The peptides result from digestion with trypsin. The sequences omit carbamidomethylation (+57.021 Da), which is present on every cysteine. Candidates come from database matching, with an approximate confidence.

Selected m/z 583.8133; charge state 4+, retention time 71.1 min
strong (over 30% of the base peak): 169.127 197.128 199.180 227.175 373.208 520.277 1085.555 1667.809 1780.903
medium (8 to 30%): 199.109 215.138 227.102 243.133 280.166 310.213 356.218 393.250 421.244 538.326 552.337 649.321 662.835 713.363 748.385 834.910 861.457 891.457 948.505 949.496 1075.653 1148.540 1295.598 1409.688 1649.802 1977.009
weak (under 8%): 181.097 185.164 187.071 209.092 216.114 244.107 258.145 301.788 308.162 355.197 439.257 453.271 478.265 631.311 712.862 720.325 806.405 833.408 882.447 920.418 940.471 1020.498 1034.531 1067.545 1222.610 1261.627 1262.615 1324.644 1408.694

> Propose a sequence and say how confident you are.
  ILEPVLGWTTHHSIVEFPEK, probability 0.99

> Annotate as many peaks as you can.
373.21 = y3 | 199.18 = a2 | 1667.81 = y14 | 227.18 = b2 | 197.13 = int. PV | 520.28 = y4 | 1085.56 = y9 | 1780.90 = y15 | 748.39 = y6 | 948.51 = y8 | 649.32 = y5 | 227.10 = int. EP | 552.34 = b5 | 215.14 = int. LE-CO | 310.21 = int. PVL | 1649.80 = y14-H2O | 243.13 = int. LE | 356.22 = b3 | 199.11 = int. EP-CO | 1977.01 = y17 | 861.46 = y7 | 209.09 = int. EP-H2O | 258.15 = y2-H2O | 712.86 = y12^2 | 244.11 = int. GW | 1222.61 = y10 | 882.45 = y15-NH3^2 | 355.20 = y3-H2O | 439.26 = int. LEPV | 453.27 = b4 | 1067.55 = y9-H2O | 216.11 = int. GW-CO | 631.31 = y5-H2O